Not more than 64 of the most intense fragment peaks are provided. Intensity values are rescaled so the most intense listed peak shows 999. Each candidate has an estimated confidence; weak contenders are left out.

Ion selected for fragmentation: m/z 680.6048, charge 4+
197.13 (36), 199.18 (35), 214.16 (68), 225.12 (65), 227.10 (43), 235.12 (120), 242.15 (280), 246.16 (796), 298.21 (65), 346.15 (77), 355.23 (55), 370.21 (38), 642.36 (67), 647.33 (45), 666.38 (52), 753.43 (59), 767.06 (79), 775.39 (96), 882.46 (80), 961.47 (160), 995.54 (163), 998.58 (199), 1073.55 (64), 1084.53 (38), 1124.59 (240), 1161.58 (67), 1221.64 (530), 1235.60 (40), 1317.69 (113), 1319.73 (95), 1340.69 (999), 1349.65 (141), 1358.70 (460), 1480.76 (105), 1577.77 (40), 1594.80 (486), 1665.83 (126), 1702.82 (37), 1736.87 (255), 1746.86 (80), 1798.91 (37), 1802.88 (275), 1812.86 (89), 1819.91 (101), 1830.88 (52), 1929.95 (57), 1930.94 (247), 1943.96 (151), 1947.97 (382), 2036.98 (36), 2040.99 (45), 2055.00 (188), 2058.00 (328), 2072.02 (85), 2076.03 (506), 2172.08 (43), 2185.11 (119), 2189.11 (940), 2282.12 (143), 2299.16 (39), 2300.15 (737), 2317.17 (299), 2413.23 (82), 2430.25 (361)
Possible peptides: {"[Carbamidomethyl]-ALLQIQQMAANYGFDISRPAIDAR": 0.25}
Observed mass: 2718.390 Da
Annotation: y2 (246.16), b11-H2O (1221.64), y14 (1594.80), b2 (242.15), y16 (1736.87), y9 (998.58), y15 (1665.83), y12 (1317.69), y13 (1480.76), a2 (214.16), y6 (642.36), b3 (355.23), y14-NH3 (1577.77), QIQ internal (370.21)

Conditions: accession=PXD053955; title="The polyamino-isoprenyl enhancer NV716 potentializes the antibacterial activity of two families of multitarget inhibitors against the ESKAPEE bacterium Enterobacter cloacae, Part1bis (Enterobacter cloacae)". The sample was obtained from Enterobacter cloacae. Experimental condition: strain: ATCC 23355; material: cell lysate; extract: streptavidin enrichment of click-labelled proteins. Digestion enzyme: trypsin. Instrument for these spectra: Q Exactive Plus. Note that fragments of known charge are reported as if singly charged.